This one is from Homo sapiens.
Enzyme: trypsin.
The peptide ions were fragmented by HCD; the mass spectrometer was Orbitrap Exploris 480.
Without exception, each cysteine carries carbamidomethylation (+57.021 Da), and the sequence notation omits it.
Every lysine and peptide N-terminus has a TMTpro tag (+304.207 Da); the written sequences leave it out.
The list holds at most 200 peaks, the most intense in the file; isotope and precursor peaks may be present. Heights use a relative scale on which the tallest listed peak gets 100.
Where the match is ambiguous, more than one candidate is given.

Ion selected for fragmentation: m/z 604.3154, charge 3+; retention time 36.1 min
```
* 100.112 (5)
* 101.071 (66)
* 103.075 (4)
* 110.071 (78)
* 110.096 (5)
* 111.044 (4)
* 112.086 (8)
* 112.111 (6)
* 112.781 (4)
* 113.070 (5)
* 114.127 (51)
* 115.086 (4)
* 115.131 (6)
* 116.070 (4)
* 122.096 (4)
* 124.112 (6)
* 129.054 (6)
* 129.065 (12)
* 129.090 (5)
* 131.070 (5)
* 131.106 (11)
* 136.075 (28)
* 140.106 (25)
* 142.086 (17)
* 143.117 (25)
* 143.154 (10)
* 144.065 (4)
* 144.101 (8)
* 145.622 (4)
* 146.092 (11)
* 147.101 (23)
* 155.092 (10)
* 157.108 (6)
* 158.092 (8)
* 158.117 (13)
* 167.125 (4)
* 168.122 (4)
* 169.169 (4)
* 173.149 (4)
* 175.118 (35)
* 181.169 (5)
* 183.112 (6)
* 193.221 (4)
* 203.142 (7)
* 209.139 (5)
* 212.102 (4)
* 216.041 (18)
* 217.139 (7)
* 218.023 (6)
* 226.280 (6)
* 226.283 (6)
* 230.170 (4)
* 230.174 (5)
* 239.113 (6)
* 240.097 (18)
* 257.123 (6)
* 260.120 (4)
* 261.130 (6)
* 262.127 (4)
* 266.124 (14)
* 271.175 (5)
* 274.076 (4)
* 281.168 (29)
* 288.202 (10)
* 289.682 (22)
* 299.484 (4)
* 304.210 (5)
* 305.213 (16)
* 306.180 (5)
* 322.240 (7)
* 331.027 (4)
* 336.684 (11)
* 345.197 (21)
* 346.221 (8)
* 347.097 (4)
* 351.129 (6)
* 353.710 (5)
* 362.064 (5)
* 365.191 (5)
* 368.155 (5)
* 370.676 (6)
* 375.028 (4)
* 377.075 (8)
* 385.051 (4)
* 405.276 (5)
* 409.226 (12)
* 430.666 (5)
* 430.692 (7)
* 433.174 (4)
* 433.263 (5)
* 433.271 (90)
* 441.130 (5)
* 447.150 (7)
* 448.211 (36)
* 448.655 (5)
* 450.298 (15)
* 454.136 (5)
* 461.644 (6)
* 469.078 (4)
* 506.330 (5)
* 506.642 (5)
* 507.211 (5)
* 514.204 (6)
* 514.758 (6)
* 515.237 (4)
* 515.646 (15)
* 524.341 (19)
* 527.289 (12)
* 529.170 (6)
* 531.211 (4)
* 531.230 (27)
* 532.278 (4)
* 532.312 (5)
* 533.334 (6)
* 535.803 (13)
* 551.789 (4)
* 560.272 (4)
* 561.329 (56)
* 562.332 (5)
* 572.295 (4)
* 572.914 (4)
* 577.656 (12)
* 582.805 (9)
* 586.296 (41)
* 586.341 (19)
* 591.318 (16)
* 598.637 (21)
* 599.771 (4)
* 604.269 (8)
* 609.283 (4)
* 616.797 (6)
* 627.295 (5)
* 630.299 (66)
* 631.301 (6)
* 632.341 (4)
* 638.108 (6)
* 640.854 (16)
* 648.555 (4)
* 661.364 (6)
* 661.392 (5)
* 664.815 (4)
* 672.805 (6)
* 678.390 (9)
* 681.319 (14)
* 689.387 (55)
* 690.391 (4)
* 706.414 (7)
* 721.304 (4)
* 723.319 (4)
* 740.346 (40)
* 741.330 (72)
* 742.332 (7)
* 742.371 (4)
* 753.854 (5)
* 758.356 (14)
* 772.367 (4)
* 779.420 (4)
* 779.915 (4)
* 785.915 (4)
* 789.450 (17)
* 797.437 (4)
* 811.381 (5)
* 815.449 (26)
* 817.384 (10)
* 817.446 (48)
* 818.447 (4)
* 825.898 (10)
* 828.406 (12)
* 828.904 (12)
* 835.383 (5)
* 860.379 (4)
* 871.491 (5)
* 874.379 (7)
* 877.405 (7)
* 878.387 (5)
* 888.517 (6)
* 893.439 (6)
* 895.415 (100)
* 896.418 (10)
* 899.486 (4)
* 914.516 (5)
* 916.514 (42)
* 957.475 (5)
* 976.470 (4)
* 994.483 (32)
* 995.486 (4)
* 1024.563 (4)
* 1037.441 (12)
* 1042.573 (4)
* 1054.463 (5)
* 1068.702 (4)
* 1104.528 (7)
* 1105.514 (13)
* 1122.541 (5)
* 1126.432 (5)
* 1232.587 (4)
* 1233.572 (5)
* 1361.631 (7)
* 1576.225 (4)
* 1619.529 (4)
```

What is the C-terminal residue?
Residue: arginine (R).

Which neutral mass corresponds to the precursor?
The calculation (m/z − 1.00728) × 3 returns 1809.924 Da.

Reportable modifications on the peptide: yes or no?
Yes. Reportable: phosphorylation on Y9.

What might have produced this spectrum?
QQQQVHQVY(ph)IR
Confidence: 99%
Could also be: none

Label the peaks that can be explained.
101.071 -> immonium Q, 110.071 -> immonium H, 112.086 -> immonium R-17, 136.075 -> immonium Y, 157.108 -> y1-18, 158.092 -> y1-17, 175.118 -> y1, 216.041 -> immonium Y(ph), 257.123 -> internal-QQ, 266.124 -> internal-HQ, 271.175 -> y2-17, 288.202 -> y2, 305.213 -> cleaved tag, 365.191 -> internal-QVH, 405.276 -> a1, 433.271 -> b1, 448.211 -> y6^2, 514.204 -> y3-17, 527.289 -> b6^2, 531.230 -> y3, 533.334 -> a2, 561.329 -> b2, 562.332 -> b2 iso1, 582.805 -> b7-17^2, 591.318 -> b7^2, 598.637 -> precursor-17^3, 630.299 -> y4, 631.301 -> y4 iso1, 632.341 -> b8-17^2, 640.854 -> b8^2, 661.392 -> a3, 681.319 -> y10-17^2, 689.387 -> b3, 690.391 -> b3 iso1, 741.330 -> y5-17, 742.332 -> y5-17 iso1, 753.854 -> b9-17^2, 758.356 -> y5, 789.450 -> a4, 817.446 -> b4, 818.447 -> b4 iso1, 878.387 -> y6-17, 888.517 -> a5, 895.415 -> y6, 896.418 -> y6 iso1, 899.486 -> b5-17, 916.514 -> b5, 994.483 -> y7, 995.486 -> y7 iso1, 1105.514 -> y8-17, 1122.541 -> y8, 1233.572 -> y9-17, 1361.631 -> y10-17

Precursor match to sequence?
Against the calculated m/z of 604.3143, the error is +1.8 ppm.